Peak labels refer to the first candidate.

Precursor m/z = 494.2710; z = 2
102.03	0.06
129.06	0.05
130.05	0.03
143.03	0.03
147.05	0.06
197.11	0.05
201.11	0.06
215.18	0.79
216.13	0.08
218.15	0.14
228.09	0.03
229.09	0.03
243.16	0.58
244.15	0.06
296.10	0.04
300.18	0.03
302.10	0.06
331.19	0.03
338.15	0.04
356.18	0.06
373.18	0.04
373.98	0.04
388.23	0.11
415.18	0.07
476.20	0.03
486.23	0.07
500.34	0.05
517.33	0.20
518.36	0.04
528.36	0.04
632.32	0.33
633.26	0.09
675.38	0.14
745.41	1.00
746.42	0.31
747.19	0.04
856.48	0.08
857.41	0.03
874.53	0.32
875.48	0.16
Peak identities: 147.05 y1 +K, 218.15 y2 +A, 331.19 y3 +I, 388.23 y4 +G, 517.33 y5 +E, 632.32 y6 +D, 745.41 y7 +I, 373.18 y7²⁺, 874.53 y8 +E, 243.16 b2 +LE, 356.18 b3 +I, 129.06 y1-H2O, 201.11 y2-NH3, 500.34 y5-NH3, 856.48 y8-H2O, 338.15 b3-H2O, 215.18 a2, 518.36 y5 M+1, 633.26 y6 M+1, 746.42 y7 M+1, 875.48 y8 M+1
Call: LEIDEGIAK, probability 0.99
Modified residues: none
Mass error: -1.0 ppm
Intensity explained: 82%
Bond coverage: 8 of 8
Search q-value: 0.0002
Protein: Transglutaminase domain protein (Ccel_3251, B8I0Y4)
Protein positions: 250-258
Organism: Ruminiclostridium cellulolyticum
Measured neutral mass: 986.527 Da

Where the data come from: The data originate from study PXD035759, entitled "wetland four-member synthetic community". A four-species synthetic wetland community (cellulolytic fermenter, sulfate reducer, hydrogenotrophic and acetoclastic methanogens) was grown on cellulose for 7 days, with or without daily sulfate addition, to study cross-feeding and the response to sulfate intrusion. Digestion of the proteins employed trypsin. The fragmentation method was HCD, and the measurements were made on LTQ Orbitrap Elite. Fragment tolerance: 0.5 m/z.